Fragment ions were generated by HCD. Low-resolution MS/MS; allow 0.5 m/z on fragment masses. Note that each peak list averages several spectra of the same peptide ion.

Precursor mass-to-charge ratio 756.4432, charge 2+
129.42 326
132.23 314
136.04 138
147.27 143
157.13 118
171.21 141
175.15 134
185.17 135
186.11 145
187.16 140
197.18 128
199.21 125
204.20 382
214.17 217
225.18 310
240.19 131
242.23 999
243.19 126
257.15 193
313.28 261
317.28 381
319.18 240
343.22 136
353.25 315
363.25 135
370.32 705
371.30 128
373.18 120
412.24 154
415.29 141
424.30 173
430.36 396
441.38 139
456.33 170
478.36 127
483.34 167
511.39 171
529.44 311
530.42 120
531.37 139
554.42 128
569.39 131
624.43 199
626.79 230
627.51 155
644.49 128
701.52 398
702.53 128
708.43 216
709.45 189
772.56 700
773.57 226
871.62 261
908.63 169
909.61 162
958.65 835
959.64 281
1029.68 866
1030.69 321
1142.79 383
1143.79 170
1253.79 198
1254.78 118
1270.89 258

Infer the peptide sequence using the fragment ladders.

For the precursor at m/z 756.4432 in charge state 2+, the neutral mass is 1510.872 Da.

In the y series, reading runs from the C-terminus and begins at water plus a proton (19.018):
y1 147.27: +128.25 = K/Q
y2 204.20: +56.93 = G
y3 317.28: +113.08 = L/I
y4 430.36: +113.08 = L/I
y5 529.44: +99.08 = V
y6 644.49: +115.05 = D
y7 701.52: +57.03 = G
y8 772.56: +71.04 = A
y9 871.62: +99.06 = V
y10 958.65: +87.03 = S
y11 1029.68: +71.03 = A
y12 1142.79: +113.11 = L/I
y13 1270.89: +128.10 = K/Q
Subtracting the last y ion from MH+: 240.99 = possibly K/Q + L/I

From a start of one proton (1.007), the b ions read from the N-terminal end:
b2 242.23: +241.22 = possibly K/Q + L/I
b3 370.32: +128.09 = K/Q
b4 483.34: +113.02 = L/I
b5 554.42: +71.08 = A

Result: (241.22 Da)(K/Q)LASVAGDVLLG(K/Q), incomplete where a mass is shown. Any L could be I.

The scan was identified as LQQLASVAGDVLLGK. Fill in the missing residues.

Gap 241.22 -> LQ (241.143)
Peptide mass: 1510.872 Da (calculated).

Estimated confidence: firm, 99%
Fragment annotation: 242.23 = b2+, 1029.68 = y11+, 958.65 = y10+, 370.32 = b3+, 772.56 = y8+, 701.52 = y7+, 430.36 = y4+, 1142.79 = y12+, 204.20 = y2+, 317.28 = y3+, 1030.69 = y11+ iso1, 353.25 = b3-NH3+, 529.44 = y5+, 225.18 = b2-NH3+, 959.64 = y10+ iso1, 871.62 = y9+, 1270.89 = y13+, 773.57 = y8+ iso1, 214.17 = a2+, 624.43 = b6-NH3+, 1253.79 = y13-NH3+, 511.39 = y5-H2O+, 1143.79 = y12+ iso1, 483.34 = b4+, 186.11 = y2-H2O+, 147.27 = y1+, 371.30 = b3+ iso1, 644.49 = y6+, 554.42 = b5+, 702.53 = y7+ iso1, 530.42 = y5+ iso1, 1254.78 = y13-NH3+ iso1